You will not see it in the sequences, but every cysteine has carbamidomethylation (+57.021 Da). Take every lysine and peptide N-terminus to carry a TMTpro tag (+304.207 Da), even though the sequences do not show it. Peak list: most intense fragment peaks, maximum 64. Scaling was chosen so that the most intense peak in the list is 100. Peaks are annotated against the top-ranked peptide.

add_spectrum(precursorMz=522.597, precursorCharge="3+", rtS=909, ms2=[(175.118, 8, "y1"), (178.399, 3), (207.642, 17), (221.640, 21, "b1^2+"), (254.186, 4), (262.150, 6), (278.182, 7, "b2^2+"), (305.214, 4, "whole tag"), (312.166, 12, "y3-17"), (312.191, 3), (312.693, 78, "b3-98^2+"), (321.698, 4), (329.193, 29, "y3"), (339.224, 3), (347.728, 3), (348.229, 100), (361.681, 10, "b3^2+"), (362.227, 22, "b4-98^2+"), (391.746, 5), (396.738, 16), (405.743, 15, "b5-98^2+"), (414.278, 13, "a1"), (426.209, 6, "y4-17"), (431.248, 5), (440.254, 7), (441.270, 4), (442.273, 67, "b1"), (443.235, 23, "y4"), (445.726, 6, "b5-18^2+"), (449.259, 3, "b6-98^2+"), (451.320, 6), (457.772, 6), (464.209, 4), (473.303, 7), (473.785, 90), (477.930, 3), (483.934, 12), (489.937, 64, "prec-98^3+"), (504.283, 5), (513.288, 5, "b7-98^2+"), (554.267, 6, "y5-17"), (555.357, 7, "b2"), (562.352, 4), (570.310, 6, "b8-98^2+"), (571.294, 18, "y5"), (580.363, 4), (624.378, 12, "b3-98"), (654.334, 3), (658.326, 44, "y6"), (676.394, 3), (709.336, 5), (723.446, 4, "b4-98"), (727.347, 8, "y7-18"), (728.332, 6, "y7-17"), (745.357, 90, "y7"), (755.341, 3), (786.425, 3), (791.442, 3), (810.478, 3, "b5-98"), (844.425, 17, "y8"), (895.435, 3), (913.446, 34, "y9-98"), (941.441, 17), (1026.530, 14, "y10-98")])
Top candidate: HLS[+79.9663]VSSQNPGR
Match confidence: confident
Alternative assignments: none found
Intensity explained: 65%; Bonds covered: 9 of 10; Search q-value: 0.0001; Source protein: Mitogen-activated protein kinase kinase kinase 3 (MAP3K3, Q99759); Observed mass: 1564.769 Da

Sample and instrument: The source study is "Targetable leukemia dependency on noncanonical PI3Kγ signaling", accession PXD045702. This one is from Homo sapiens. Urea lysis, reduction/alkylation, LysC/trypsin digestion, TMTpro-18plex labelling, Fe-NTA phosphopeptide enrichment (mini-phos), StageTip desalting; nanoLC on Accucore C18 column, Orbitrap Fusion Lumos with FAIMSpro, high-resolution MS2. Recorded for this sample: extract: phosphopeptide enrichment (Fe-NTA). Protein digestion was performed with trypsin. Data were collected with HCD fragmentation on Orbitrap Fusion Lumos.